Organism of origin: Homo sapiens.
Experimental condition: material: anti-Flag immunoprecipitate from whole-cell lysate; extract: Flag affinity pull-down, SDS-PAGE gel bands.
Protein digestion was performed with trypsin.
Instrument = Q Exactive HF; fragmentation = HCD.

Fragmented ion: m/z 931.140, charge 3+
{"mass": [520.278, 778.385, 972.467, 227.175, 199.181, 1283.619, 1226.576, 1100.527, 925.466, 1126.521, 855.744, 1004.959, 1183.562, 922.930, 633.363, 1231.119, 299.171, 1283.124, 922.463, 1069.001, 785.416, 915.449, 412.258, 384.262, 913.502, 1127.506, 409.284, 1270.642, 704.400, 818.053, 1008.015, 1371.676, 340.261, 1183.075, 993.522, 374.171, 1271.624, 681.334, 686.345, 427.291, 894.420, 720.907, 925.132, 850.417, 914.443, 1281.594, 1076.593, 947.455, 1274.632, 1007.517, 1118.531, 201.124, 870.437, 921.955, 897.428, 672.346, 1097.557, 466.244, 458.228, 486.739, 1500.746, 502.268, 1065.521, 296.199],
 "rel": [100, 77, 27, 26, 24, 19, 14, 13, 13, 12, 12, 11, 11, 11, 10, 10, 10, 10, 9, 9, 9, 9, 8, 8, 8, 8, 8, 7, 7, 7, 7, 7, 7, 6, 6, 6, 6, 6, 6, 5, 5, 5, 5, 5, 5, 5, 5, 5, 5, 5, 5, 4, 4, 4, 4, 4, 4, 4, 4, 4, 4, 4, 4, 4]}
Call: LILSLDKDTYEETGLQGHPSQFSGR
Match confidence: 99%
Mods: none | Intensity explained: 57% | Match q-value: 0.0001 | Neutral mass: 2790.398 Da
Ions assigned: 778.385: y7; 972.467: y9; 227.175: b2; 199.181: a2; 1283.619: y23++ isotope; 1226.576: y22++; 1100.527: y10; 925.466: precursor-NH3+++; 1126.521: y20++; 1004.959: y18++; 299.171: internal-GLQ; 1283.124: y23++; 1069.001: y19++; 915.449: y8; 409.284: b4-H2O; 1270.642: y12; 818.053: y22+++; 1008.015: b18++ isotope; 1371.676: y13; 340.261: b3; 1183.075: y21++; 1271.624: b23-H2O++; 681.334: y6; 686.345: y13++; 427.291: b4; 925.132: precursor-H2O+++; 947.455: y17++; 1007.517: b18++; 201.124: internal-LS; 897.428: y8-H2O; 466.244: y4; 458.228: y8++; 486.739: y9++; 1500.746: y14